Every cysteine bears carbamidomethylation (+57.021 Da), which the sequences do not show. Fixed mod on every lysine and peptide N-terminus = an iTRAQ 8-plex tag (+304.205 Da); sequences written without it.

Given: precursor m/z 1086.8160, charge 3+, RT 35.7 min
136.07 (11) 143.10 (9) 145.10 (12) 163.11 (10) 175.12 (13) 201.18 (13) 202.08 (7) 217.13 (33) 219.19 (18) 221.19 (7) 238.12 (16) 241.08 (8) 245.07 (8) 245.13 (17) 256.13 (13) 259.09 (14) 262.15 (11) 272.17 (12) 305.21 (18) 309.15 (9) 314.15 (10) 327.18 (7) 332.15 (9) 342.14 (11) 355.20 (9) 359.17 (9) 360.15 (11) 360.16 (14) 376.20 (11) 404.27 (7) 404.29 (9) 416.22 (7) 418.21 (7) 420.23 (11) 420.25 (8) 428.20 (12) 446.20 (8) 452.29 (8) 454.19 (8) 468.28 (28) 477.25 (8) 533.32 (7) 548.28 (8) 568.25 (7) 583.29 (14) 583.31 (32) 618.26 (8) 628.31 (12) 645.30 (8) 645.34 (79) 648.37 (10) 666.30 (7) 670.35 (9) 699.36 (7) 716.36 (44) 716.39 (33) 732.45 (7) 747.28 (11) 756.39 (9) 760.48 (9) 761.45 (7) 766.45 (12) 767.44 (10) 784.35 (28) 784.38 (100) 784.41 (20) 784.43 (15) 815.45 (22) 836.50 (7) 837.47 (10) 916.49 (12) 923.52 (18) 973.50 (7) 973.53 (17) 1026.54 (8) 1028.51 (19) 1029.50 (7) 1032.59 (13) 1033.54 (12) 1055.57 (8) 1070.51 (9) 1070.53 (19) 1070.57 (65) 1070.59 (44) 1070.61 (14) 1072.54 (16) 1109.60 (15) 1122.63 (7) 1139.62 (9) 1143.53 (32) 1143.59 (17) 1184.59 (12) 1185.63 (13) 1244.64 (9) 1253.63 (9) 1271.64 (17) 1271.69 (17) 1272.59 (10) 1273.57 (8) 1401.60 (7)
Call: YDSNPFDEEEVNPFSNPGTVAPATNSR - very strong, 99%
Mods: only the fixed ones
Chemical formula: C134[13C]7H208N37[15N]O51
Explained intensity: 42%
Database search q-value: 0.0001
Protein match: Secretory carrier-associated membrane protein (Ahy_A03g011671, A0A445DRE2)
Location: 5-31
Organism: Arachis hypogaea
Stretches of unproven order: P5-F6, E10-F14
Explained peaks:
y1 +R	175.12
y2 +S	262.15
y3 +N	376.20
y4 +T	477.25
y5 +A	548.28
y6 +P	645.34
y7 +A	716.36
y8 +V	815.45
y9 +T	916.49
y10 +G	973.50
y11 +P	1070.57
y12 +N	1184.59
y13 +S	1271.64
b1 +Y	468.28
b2 +D	583.31
b3 +S	670.35
b4 +N	784.38
b6 +PF	1028.51
b7 +D	1143.53
b8 +E	1272.59
b9 +E	1401.60
y2-NH3	245.13
y3-NH3	359.17
y6-NH3	628.31
y13-H2O	1253.63
internal PGTV	355.20
internal PFDEEE	747.28
imm. Y	136.07

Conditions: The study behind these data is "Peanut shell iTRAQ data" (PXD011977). Origin (species): Arachis hypogaea. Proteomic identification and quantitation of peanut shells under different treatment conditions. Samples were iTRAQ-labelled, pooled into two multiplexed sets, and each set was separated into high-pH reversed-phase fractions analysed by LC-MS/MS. The proteins had been digested by trypsin. Which instrument? TripleTOF 5600.